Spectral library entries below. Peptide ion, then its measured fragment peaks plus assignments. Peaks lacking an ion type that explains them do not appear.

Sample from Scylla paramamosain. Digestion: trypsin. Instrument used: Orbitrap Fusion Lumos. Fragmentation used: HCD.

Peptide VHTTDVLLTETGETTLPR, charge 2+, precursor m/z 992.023
110.0713 57 imm H
175.1188 12 y(1)
209.1396 19 a(2)
221.1032 7 int. HT-H2O
237.1344 100 b(2)
239.1137 23 int. HT
255.1450 22 y(2)-NH3
272.1717 19 y(2)
288.1189 7 int. ETG
318.1295 8 int. TTD
338.1820 16 b(3)
385.2563 7 y(3)
455.1886 13 int. HTTD
536.2454 14 b(5)-H2O
554.2565 16 b(5)
587.3504 15 y(5)
773.4141 8 y(7)
874.4615 22 y(8)
1003.5034 10 y(9)
1104.5522 26 y(10)
1217.6367 30 y(11)
1330.7200 27 y(12)
1429.7886 20 y(13)
1544.8147 9 y(14)
1645.8584 11 y(15)
1746.9091 16 y(16)
How sure: near certain

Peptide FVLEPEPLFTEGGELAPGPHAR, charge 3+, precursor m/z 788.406
102.0551 10 imm E
110.0714 25 imm H
120.0809 99 imm F
175.1189 24 y(1)
183.1492 37 int. PL-CO
199.1077 18 int. EP-CO
211.1441 35 int. PL
215.1391 23 int. LE-CO
219.1492 92 a(2)
226.1186 15 int. APG
227.1026 43 int. EP
235.1191 9 int. PH
243.1341 20 int. LE
247.1442 60 b(2)
317.6746 13 y(6)++
324.1553 10 int. PEP
358.2124 14 int. PLF
360.2283 10 b(3)
437.2390 10 int. PEPL
460.2305 11 int. PGPHA
480.2674 12 y(4)
537.2893 13 y(5)
617.3148 22 y(6)-NH3
634.3417 100 y(6)
705.3785 35 y(7)
818.4629 26 y(8)
1004.5278 16 y(10)
1061.5488 50 y(11)
1190.5923 25 y(12)
1291.6390 41 y(13)
1438.7085 28 y(14)
1648.8433 12 y(16)
How sure: near certain

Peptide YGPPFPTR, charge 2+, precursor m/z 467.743
120.0809 8 imm F
127.0866 11 int. GP-CO
136.0757 26 imm Y
155.0815 4 int. GP
158.0925 2 y(1)-NH3
175.1189 12 y(1)
193.0971 3 a(2)
195.1127 2 int. PP
199.1077 2 int. PT
217.1335 11 int. PF-CO
221.0921 3 b(2)
245.1286 7 int. PF
259.1398 2 y(2)-NH3
309.1739 11 y(5)++
342.1811 3 int. PPF
356.1928 14 y(3)-NH3
357.7001 13 y(6)++
373.2195 30 y(3)
503.2608 2 y(4)-NH3
520.2874 17 y(4)
600.3132 4 y(5)-NH3
617.3400 100 y(5)
714.3929 11 y(6)
771.4141 15 y(7)
How sure: near certain

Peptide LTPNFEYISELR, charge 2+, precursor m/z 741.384
120.0808 75 imm F
136.0757 53 imm Y
158.0924 13 y(1)-NH3
175.1189 62 y(1)
184.1080 19 int. PN-CO
187.1441 25 a(2)
201.1232 22 int. IS
212.1029 90 int. PN
215.1389 15 b(2)
217.0818 15 int. SE
271.1764 16 y(2)-NH3
277.1189 14 int. FE
288.2031 58 y(2)
359.1712 20 int. PNF
488.2137 15 int. PNFE
504.2769 44 y(4)
617.3614 41 y(5)
780.4241 100 y(6)
909.4667 71 y(7)
1056.5356 96 y(8)
1153.5510 20 y(9)-NH3
1170.5787 72 y(9)
1267.6317 53 y(10)
How sure: near certain

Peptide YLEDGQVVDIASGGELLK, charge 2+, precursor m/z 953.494
101.0711 11 imm Q
129.1023 31 y(1)-H2O
136.0757 100 imm Y
147.1128 14 y(1)
244.0932 14 int. GGE
249.1598 76 a(2)
260.1971 15 y(2)
277.1548 22 b(2)
300.1554 19 int. DIA
301.1143 28 int. DGQ
314.1710 13 int. VVD
331.1246 16 int. SGGE
357.1764 12 int. GGEL
373.2811 11 y(3)
616.3678 11 y(6)
703.3983 19 y(7)
774.4344 17 y(8)
1002.5474 13 y(10)
1101.6115 15 y(11)
How sure: near certain